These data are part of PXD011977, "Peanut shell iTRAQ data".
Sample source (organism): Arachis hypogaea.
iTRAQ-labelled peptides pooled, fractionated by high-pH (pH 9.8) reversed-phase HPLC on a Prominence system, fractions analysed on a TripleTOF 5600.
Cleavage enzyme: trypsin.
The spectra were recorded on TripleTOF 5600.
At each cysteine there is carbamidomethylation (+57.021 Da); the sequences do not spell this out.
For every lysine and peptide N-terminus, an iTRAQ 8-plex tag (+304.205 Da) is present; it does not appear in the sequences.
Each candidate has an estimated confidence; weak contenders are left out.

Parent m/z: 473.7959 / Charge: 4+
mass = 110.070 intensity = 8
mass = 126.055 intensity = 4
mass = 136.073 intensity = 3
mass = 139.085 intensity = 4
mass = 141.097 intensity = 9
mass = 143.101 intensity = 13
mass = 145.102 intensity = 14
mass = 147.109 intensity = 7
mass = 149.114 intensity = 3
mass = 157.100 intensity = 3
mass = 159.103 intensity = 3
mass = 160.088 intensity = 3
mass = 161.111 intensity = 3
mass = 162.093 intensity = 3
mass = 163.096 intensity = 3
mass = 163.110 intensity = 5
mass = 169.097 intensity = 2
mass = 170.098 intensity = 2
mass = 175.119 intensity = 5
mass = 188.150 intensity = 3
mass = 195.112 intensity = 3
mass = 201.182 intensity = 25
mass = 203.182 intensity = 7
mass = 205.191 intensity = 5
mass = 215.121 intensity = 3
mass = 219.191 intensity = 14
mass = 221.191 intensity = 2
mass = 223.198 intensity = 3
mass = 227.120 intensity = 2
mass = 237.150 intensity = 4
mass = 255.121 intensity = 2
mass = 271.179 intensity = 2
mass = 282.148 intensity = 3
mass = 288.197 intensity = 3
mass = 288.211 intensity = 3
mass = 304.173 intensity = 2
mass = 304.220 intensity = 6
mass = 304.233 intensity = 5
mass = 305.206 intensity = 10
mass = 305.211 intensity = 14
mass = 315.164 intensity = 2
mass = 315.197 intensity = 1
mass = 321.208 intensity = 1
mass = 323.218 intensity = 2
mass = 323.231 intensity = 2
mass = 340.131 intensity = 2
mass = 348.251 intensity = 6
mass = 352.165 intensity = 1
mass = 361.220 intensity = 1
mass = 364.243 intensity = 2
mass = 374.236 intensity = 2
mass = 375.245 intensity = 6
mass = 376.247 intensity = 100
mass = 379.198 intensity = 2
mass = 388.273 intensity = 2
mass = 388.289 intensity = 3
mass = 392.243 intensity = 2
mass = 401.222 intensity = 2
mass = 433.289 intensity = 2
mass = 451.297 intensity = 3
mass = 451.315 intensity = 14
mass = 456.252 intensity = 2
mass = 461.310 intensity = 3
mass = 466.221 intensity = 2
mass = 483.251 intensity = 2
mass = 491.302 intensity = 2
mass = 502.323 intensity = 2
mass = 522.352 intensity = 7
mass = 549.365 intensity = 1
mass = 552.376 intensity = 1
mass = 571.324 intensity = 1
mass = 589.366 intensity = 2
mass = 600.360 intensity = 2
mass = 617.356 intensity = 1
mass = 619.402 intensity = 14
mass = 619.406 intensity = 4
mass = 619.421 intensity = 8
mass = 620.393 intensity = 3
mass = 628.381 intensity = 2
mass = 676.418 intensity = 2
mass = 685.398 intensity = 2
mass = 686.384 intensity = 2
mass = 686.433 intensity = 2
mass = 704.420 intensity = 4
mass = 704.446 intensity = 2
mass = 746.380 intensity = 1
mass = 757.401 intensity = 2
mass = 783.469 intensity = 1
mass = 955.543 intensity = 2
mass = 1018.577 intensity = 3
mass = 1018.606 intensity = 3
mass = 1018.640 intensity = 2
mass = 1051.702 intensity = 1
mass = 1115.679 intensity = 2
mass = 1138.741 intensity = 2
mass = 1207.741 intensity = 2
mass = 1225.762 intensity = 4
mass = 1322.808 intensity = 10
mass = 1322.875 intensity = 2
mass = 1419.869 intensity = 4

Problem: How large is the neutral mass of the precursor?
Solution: 1891.154 Da, found by subtracting 1.00728 from the m/z and multiplying the difference by 4.

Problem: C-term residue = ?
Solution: K (lysine).

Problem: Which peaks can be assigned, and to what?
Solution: 451.315: y1 +K, 522.352: y2 +A, 619.406: y3 +P, 1051.702: y4 +K, 1138.741: y5 +S, 1225.762: y6 +S, 1322.808: y7 +P, 1419.869: y8 +P, 376.247: b1 +A, 628.381: b7-H2O^2, 348.251: a1, 282.148: internal-PPS, 379.198: internal-PPPS, 466.221: internal-PPPSS, 704.420: internal-PSSK, 305.211: tag ion

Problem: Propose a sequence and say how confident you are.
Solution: APPPSSKPAK (confidence 99%)

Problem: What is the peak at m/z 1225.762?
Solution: The peak at m/z 1225.762 is assigned to y6, which represents the last 6 residues (SSKPAK), charge 1+.